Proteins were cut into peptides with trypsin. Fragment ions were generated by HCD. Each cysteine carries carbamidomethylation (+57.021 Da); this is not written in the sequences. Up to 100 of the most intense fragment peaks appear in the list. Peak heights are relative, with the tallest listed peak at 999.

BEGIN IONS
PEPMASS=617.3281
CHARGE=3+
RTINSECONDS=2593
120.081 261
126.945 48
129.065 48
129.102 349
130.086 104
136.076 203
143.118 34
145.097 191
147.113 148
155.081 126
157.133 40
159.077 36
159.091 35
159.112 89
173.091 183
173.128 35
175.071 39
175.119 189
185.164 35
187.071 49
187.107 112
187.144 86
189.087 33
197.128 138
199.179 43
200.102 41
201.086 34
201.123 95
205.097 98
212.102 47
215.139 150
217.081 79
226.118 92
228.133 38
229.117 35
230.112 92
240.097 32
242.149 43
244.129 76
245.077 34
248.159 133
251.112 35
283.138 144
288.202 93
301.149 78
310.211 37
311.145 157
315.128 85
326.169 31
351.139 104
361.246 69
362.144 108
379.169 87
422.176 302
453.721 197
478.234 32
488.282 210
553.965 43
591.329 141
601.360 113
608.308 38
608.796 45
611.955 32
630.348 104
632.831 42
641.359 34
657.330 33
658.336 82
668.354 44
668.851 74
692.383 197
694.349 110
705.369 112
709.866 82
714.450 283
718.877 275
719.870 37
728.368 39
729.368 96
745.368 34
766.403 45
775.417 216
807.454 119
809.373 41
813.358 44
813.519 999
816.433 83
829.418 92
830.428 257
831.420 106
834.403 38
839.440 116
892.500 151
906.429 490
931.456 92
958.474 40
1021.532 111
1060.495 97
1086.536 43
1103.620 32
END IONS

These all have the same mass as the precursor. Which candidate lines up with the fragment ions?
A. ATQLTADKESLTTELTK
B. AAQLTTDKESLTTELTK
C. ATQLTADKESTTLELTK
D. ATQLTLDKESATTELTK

ATQLTADKESLTTELTK, candidate A. Matches among the b and y ions: 16 for A, 10 for B, 14 for C and 12 for D.

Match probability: 99%
Labelled peaks:
129.102: y1-H2O
130.086: y1-NH3
145.097: a2
147.113: y1
155.081: b2-H2O
173.091: b2
248.159: y2
283.138: b3-H2O
301.149: b3
361.246: y3
591.329: y5
632.831: y11^2
668.354: y12^2
692.383: y6
709.866: y13-H2O^2
718.877: y13^2
745.368: b14^2
766.403: y14-H2O^2
775.417: y14^2
830.428: y15-H2O^2
839.440: y15^2
892.500: y8
958.474: b9
1021.532: y9